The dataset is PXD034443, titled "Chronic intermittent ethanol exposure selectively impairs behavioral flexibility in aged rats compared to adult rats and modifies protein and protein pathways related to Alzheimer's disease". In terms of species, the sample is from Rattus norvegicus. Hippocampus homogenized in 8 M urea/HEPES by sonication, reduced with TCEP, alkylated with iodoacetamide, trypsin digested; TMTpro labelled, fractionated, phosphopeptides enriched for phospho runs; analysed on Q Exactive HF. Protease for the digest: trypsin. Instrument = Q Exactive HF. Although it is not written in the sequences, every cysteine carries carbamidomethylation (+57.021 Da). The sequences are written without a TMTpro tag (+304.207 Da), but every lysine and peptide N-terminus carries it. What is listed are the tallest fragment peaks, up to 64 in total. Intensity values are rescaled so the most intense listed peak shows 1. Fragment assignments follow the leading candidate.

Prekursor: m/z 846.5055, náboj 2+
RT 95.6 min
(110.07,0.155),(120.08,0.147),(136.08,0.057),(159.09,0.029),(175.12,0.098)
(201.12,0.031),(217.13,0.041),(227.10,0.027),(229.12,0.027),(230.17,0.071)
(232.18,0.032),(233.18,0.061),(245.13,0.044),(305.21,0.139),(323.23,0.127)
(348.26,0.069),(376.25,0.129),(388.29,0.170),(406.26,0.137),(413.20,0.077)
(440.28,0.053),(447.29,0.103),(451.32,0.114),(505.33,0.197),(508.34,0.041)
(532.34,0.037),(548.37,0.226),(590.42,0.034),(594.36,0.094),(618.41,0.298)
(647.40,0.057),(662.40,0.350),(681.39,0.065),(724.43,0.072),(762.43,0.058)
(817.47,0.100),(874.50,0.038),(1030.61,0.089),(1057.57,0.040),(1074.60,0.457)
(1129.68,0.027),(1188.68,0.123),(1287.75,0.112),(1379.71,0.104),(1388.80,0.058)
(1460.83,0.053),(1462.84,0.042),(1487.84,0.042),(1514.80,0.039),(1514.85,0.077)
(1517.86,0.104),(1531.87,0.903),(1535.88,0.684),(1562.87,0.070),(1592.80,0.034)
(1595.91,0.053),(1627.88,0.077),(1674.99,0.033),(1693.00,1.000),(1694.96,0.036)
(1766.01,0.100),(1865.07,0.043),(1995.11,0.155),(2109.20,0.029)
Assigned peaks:
120.08 → imm(F)
175.12 → y1
305.21 → whole tag
406.26 → b1
413.20 → int PSLD
505.33 → b2
590.42 → a3
618.41 → b3
662.40 → y5
1030.61 → b7
1057.57 → y9-NH3
1074.60 → y9
1129.68 → b8
Rank 1: TVIPSLDVFQLR, probability 0.99
PTMs: only the fixed ones; Chemical formula: C72[13C]7H131N17[15N]2O21; Monoisotopic mass: 1690.9942 Da; Mass error: +1.3 ppm; Cleavages seen: 6 of 11; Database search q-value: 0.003; From protein: Phosphatidylinositol transfer protein, membrane-associated 2 (Pitpnm2, A0A8I6AUE0)